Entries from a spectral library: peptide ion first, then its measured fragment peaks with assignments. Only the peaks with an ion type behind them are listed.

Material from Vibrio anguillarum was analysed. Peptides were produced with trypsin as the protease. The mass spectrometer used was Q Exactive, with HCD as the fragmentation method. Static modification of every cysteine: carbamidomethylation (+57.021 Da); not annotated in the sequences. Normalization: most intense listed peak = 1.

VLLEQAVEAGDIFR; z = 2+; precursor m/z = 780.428
120.081 0.11 immonium F | 129.066 0.06 int AG | 171.113 0.07 int AV |
175.119 0.23 y1 | 185.165 0.73 a2 | 199.181 0.39 int LL-CO |
200.103 0.08 int QA | 213.160 1.00 b2 | 215.139 0.19 int LE-CO |
227.176 0.27 int LL | 229.119 0.11 int VE | 240.098 0.14 int EQ-H2O |
243.134 0.30 int LE | 258.109 0.11 int EQ | 299.171 0.07 int QAV |
305.161 0.07 y2-NH3 | 311.135 0.15 int EQA-H2O | 322.188 0.13 y2 |
326.244 0.17 b3 | 329.146 0.07 int EQA | 356.218 0.06 int LLE |
371.193 0.16 int LEQ | 435.272 0.35 y3 | 442.230 0.07 int LEQA |
544.281 0.07 y10-H2O(2+) | 607.321 0.19 y5 | 678.358 0.35 y6 |
789.388 0.06 y7-H2O | 807.400 0.35 y7 | 906.468 0.33 y8 |
977.507 0.33 y9 | 1088.540 0.10 y10-NH3 | 1105.566 0.16 y10 |
1234.608 0.14 y11 | 1347.695 0.09 y12
Estimated confidence: 99%

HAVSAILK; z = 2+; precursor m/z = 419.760
72.082 0.06 immonium V | 84.081 0.32 immonium K-NH3 | 86.097 1.00 immonium L/I |
101.108 0.02 immonium K | 110.072 0.90 immonium H | 129.102 0.41 y1-H2O |
130.086 0.35 y1-NH3 | 147.113 0.46 y1 | 181.109 0.17 a2 |
187.108 0.05 int VS | 209.104 0.40 b2 | 240.134 0.03 int AVS-H2O |
242.186 0.03 y2-H2O | 258.145 0.03 int AVS | 260.197 0.14 y2 |
272.160 0.03 int SAI | 308.172 0.06 b3 | 329.182 0.04 int AVSA |
371.228 0.02 int VSAI | 377.193 0.02 b4-H2O | 438.246 0.02 a5 |
448.230 0.06 b5-H2O | 466.241 0.13 b5 | 551.330 0.03 a6 |
579.326 0.07 b6 | 630.419 0.02 y6
Estimated confidence: 99%